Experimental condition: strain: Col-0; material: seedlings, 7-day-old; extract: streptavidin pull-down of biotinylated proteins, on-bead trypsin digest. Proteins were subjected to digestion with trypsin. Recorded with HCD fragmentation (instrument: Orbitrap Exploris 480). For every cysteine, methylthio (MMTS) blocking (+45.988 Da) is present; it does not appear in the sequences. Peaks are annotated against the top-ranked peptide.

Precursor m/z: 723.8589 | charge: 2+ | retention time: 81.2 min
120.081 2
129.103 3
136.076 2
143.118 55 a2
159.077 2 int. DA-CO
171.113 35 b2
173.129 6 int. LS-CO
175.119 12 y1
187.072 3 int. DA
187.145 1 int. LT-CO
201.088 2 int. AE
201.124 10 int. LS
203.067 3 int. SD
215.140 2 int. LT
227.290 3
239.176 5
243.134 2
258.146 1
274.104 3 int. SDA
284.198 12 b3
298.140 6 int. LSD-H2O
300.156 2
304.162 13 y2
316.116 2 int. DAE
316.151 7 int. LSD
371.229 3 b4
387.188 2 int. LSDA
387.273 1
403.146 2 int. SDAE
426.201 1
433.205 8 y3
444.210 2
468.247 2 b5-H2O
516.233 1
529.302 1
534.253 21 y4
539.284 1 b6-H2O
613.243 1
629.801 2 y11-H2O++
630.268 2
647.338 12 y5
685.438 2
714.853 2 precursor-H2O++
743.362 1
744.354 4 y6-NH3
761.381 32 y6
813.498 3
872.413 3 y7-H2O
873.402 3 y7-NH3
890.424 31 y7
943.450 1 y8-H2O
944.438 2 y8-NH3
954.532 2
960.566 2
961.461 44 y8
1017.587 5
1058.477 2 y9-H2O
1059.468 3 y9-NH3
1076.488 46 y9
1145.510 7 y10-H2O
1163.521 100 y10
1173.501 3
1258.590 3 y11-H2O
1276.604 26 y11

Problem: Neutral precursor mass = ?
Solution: Result 1445.703 Da; calc: (m/z − 1.00728) × 2.

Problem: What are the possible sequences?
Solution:
- GILSDAENLTEER (confidence 99%)